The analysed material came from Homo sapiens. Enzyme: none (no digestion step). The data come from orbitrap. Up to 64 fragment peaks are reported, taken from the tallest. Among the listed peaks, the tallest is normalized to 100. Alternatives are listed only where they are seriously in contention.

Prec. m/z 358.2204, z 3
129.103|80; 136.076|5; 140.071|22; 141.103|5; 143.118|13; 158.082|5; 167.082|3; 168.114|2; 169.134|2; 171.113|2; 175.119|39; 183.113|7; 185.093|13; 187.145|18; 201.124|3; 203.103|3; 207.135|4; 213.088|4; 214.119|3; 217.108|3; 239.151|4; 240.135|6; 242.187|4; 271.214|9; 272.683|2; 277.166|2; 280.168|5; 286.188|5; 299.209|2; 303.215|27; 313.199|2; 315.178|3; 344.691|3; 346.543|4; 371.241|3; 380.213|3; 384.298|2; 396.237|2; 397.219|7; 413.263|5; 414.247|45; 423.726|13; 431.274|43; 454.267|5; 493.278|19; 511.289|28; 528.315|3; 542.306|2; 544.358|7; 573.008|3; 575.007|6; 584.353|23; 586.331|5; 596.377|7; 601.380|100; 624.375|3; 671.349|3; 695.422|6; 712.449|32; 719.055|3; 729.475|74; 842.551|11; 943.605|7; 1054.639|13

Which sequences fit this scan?
ETIKGIQKR, near certain, 99%

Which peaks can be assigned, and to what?
601.380 is y5, 729.475 is y6, 414.247 is y3-NH3, 431.274 is y3, 175.119 is y1, 712.449 is y6-NH3, 511.289 is b5-H2O, 303.215 is y2, 584.353 is y5-NH3, 143.118 is int GI-CO, 544.358 is y4, 943.605 is y8, 454.267 is b4-H2O, 286.188 is y2-NH3, 413.263 is y3-H2O, 213.088 is b2-H2O, 242.187 is int IK, 203.103 is a2, 624.375 is b6-H2O, 299.209 is int IKG, 171.113 is int GI, 272.683 is y4²⁺

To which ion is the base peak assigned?
mz=601.380; ion=y5; description=the last 5 residues (GIQKR), charge 1+

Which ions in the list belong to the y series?
y1, y2, y3, y4, y5, y6 and y8.

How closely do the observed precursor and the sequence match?
The computed m/z is 358.2206; the error is therefore -0.6 ppm.

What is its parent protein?
Integral membrane protein 2B (ITM2B, Q9Y287), residues 235 to 243.